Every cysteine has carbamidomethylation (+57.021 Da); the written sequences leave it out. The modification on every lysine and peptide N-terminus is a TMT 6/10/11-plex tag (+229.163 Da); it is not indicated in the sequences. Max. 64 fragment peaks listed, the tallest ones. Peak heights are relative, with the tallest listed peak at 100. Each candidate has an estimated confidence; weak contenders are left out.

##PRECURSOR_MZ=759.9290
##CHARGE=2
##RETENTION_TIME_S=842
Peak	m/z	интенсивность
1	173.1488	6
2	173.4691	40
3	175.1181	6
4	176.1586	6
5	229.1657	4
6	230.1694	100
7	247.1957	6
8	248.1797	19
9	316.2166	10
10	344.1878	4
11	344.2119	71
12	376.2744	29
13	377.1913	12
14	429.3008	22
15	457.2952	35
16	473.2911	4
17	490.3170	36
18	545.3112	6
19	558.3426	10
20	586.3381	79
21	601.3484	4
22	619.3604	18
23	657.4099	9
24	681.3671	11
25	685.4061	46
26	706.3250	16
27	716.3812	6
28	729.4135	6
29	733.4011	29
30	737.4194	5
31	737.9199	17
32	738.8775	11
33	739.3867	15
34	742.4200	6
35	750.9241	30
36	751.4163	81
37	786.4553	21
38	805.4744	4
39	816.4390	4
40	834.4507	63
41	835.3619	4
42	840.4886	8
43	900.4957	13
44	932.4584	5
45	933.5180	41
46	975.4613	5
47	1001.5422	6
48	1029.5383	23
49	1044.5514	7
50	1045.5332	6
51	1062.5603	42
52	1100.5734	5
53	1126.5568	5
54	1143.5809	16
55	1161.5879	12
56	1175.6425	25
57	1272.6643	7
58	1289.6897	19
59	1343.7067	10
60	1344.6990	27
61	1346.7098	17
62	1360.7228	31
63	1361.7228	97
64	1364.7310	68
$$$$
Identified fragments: 230.1694 [intact tag]; 316.2166 [a1]; 344.2119 [b1]; 376.2744 [y1]; 429.3008 [a2]; 457.2952 [b2]; 473.2911 [y2-NH3]; 490.3170 [y2]; 558.3426 [a3]; 586.3381 [b3]; 601.3484 [y3-H2O]; 619.3604 [y3]; 657.4099 [a4]; 685.4061 [b4]; 716.3812 [y4-NH3]; 733.4011 [y4]; 750.9241 [precursor-H2O^2+]; 751.4163 [precursor-NH3^2+]; 786.4553 [b5]; 816.4390 [y5-H2O]; 834.4507 [y5]; 900.4957 [b6]; 933.5180 [y6]; 1001.5422 [a7]; 1029.5383 [b7]; 1044.5514 [y7-H2O]; 1045.5332 [y7-NH3]; 1062.5603 [y7]; 1126.5568 [b8-NH3]; 1143.5809 [b8]; 1175.6425 [y8]
Rank 1: NIEVTNENK, 99%
Modified residues: only the fixed ones | Formula: C59[13C]8H113N15[15N]2O22 | Explained intensity: 63% | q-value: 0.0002 | Species: Chaetomium thermophilum | Order not fixed by the main ion series: none

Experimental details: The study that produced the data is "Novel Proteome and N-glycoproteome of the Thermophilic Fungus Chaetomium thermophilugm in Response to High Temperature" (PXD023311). The sample under study is from Thermochaetoides thermophila. Cleaved with trypsin. Precursors were fragmented using HCD; instrument: Q Exactive Plus.